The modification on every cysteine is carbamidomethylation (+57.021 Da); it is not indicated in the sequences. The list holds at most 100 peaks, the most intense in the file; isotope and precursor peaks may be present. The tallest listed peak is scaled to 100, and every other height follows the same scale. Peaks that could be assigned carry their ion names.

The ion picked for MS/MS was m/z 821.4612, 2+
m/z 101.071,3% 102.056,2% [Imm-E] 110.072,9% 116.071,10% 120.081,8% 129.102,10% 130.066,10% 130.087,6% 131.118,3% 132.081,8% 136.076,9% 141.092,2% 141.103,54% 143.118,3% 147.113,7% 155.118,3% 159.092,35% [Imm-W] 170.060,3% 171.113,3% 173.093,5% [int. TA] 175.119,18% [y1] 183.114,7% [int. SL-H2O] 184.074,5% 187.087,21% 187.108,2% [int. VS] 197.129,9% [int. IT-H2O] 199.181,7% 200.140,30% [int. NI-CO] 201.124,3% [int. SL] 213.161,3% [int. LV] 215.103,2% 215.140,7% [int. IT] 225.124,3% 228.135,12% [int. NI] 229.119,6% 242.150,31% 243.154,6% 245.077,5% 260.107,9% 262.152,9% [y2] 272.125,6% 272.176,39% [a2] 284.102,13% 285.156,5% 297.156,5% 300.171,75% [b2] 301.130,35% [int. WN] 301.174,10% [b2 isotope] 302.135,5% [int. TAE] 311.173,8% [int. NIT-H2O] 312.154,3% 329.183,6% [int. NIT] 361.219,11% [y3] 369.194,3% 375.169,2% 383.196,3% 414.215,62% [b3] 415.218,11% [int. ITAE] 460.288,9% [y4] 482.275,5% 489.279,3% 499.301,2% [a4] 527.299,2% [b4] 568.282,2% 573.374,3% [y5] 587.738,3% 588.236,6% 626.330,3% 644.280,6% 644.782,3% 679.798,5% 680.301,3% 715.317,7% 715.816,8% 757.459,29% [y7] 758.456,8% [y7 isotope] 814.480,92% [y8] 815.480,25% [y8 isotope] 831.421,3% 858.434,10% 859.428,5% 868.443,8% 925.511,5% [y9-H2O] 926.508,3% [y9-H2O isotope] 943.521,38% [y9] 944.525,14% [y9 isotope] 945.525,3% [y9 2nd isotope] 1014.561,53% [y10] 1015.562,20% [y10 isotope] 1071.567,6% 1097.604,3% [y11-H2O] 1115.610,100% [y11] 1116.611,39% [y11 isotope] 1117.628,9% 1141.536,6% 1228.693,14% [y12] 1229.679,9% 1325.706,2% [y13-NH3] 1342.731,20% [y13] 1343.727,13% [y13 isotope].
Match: LWNITAEGPSLVVSR, probability 90%
PTMs: none | Formula: C74H120N20O22 | Precursor error: +11.7 ppm | Explained intensity: 69% | Bonds covered: 12 of 14 | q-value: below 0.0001

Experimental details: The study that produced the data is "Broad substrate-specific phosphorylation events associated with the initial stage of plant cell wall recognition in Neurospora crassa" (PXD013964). Taxon: Neurospora crassa. Experimental condition: strain: FGSC 2489; genotype: wild type; medium: Vogel's salts, pre-grown on 2% sucrose; treatment: cellobiose; dose: 0.5%; time: 2 minute. Digest: trypsin. Instrument of acquisition: Q Exactive.